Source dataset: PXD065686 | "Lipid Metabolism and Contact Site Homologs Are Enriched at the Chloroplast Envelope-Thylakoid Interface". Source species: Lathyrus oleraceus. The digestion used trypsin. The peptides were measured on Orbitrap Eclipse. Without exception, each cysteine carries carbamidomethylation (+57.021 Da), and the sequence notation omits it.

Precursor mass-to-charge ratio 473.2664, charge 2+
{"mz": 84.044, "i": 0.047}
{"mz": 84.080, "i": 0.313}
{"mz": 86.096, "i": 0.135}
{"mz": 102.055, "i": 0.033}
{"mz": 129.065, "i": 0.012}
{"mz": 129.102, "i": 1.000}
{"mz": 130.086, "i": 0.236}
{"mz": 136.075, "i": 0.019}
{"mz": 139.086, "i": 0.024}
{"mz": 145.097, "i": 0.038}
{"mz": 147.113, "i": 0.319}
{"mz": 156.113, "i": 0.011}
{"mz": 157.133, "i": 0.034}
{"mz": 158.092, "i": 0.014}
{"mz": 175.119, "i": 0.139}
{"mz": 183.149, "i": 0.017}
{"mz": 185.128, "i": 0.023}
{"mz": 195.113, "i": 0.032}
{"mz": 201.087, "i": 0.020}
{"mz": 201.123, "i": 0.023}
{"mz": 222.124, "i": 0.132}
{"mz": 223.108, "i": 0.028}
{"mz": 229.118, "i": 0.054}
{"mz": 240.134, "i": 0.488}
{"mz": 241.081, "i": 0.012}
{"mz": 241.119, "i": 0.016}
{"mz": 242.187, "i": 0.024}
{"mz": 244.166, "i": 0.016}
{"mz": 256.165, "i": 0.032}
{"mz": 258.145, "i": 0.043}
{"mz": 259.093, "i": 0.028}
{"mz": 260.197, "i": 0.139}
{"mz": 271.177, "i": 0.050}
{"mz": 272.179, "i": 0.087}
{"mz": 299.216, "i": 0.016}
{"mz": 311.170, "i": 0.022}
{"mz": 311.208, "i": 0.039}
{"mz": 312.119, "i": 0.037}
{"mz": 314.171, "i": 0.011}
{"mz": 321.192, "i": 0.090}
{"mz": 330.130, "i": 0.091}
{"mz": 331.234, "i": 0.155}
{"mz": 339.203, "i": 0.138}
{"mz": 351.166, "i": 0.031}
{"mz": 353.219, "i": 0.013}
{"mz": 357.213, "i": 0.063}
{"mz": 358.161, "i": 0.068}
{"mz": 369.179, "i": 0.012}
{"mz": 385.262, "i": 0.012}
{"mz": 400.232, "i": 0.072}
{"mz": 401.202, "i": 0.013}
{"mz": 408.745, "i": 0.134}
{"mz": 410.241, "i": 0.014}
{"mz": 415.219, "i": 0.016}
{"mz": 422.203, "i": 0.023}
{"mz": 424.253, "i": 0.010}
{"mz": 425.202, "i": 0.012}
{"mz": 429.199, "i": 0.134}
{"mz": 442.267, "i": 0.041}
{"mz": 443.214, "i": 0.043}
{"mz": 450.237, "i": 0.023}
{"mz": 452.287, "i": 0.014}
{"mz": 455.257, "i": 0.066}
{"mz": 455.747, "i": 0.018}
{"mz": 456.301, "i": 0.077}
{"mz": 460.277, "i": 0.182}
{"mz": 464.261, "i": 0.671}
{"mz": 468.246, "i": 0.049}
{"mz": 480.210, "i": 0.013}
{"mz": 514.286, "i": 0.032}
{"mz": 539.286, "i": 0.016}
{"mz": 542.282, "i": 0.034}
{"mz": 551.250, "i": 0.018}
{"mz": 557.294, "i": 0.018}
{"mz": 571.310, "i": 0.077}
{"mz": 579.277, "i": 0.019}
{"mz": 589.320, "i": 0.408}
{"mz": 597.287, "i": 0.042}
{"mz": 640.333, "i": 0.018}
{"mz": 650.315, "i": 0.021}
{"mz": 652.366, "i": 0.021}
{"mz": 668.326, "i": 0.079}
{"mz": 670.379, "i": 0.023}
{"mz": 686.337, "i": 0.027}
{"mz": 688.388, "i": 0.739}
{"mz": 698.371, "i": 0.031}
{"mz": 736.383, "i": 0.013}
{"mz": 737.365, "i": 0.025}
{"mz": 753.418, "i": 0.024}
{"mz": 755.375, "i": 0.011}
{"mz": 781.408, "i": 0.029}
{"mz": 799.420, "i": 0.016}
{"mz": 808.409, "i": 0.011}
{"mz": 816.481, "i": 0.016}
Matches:
* EKVEEALK	99%
Modified residues: none
Molecular formula: C41H72N10O15
Monoisotopic mass: 944.5179 Da
Precursor mass error: +0.4 ppm
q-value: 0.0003
Measured neutral mass: 944.518 Da
Matched peaks:
ion	m/z
y1-H2O	129.102
y6	688.388
precursor-H2O^2+	464.261
b2-H2O	240.134
y5	589.320
y1	147.113
K-NH3 immonium	84.080
y1-NH3	130.086
y4	460.277
y3	331.234
y2	260.197
b3-H2O	339.203
L/I immonium	86.096
y7^2+	408.745
int VEEA	429.199
int EEA	330.130
b6-H2O	668.326
y5-H2O	571.310
y7-NH3^2+	400.232
int VEE	358.161
b3	357.213
int VE	229.118
b4-H2O	468.246
E-H2O immonium	84.044
int EEAL	443.214
b2	258.145
b5-H2O	597.287
y4-H2O	442.267
int EEA-H2O	312.119
int AL-CO	157.133
a1	102.055
b7-H2O	781.408
int EE	259.093
b6	686.337
y2-H2O	242.187
int VE-CO	201.123
int AL	185.128
y6-H2O	670.379
int EA	201.087
b2-NH3	241.119
y7	816.481
b7	799.420
int EE-H2O	241.081
int EAL	314.171